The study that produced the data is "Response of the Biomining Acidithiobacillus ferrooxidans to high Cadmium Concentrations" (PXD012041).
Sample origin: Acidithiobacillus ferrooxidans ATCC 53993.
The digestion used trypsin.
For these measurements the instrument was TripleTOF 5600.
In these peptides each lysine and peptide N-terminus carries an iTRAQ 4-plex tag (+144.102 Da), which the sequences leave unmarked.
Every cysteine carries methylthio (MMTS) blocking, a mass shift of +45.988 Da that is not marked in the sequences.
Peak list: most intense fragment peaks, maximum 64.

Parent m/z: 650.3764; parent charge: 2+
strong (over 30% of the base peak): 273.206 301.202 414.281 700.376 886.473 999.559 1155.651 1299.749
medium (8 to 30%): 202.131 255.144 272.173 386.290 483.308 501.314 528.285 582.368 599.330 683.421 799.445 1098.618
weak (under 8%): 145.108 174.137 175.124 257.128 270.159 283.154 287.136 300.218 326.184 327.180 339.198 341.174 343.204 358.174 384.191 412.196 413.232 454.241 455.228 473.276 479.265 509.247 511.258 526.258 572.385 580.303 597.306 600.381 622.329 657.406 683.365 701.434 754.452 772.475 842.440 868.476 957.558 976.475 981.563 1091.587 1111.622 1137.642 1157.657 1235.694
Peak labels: 272.17 [y(2) +PR] | 343.20 [y(3) +A] | 528.29 [y(5) +NA] | 599.33 [y(6) +A] | 700.38 [y(7) +T] | 799.45 [y(8) +V] | 886.47 [y(9) +S] | 999.56 [y(10) +I] | 1098.62 [y(11) +V] | 202.13 [b(1) +G] | 301.20 [b(2) +V] | 414.28 [b(3) +I] | 501.31 [b(4) +S] | 600.38 [b(5) +V] | 701.43 [b(6) +T] | 772.48 [b(7) +A] | 957.56 [b(9) +NA] | 255.14 [y(2)-NH3] | 326.18 [y(3)-NH3] | 511.26 [y(5)-NH3] | 868.48 [y(9)-H2O] | 981.56 [y(10)-H2O] | 483.31 [b(4)-H2O] | 582.37 [b(5)-H2O] | 683.42 [b(6)-H2O] | 754.45 [b(7)-H2O] | 174.14 [a(1)] | 273.21 [a(2)] | 386.29 [a(3)] | 1299.75 [p] | 287.14 [internal TAN] | 358.17 [internal TANA] | 145.11 [cleaved tag]
Leading candidate: GVISVTANAAPR (99%)
Monoisotopic mass: 1298.7428 Da; Explained intensity: 78%; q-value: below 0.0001; From protein: 4-hydroxy-tetrahydrodipicolinate synthase (dapA, B5ELM5); Protein positions: 201-212; Organism: Acidithiobacillus ferrooxidans; Measured neutral mass: 1298.738 Da